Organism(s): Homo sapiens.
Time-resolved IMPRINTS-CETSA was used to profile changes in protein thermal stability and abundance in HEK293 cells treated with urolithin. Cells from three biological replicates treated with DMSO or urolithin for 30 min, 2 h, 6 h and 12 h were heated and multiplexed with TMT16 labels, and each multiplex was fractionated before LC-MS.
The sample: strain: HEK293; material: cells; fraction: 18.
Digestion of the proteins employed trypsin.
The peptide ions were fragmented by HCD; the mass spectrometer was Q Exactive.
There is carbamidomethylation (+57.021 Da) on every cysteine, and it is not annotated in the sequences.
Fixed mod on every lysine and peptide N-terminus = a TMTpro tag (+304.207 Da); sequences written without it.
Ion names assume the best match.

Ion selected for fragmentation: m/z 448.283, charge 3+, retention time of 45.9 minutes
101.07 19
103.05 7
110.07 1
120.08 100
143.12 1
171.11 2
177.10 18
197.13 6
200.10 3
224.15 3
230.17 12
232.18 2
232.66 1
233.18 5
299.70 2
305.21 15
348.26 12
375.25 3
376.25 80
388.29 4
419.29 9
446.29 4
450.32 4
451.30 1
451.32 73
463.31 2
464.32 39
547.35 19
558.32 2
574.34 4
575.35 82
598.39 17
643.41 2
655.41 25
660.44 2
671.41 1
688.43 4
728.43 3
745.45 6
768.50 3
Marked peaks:
* 451.32 = y1 +K
* 598.39 = y2 +F
* 299.70 = y2++
* 655.41 = y3 +G
* 768.50 = y4 +L
* 376.25 = b1 +A
* 575.35 = b3 +AQ
* 688.43 = b4 +L
* 745.45 = b5 +G
* 558.32 = b3-NH3
* 671.41 = b4-NH3
* 728.43 = b5-NH3
* 348.26 = a1
* 419.29 = a2
* 547.35 = a3
* 660.44 = a4
* 143.12 = int LG-CO
* 171.11 = int LG
* 200.10 = int AQ
* 101.07 = imm(Q)
* 120.08 = imm(F)
* 305.21 = cleaved tag
First choice: AAQLGFK [99%]
Modified residues: only the fixed ones; Matched intensity: 80%; Order not shown by the fragments: A2-Q3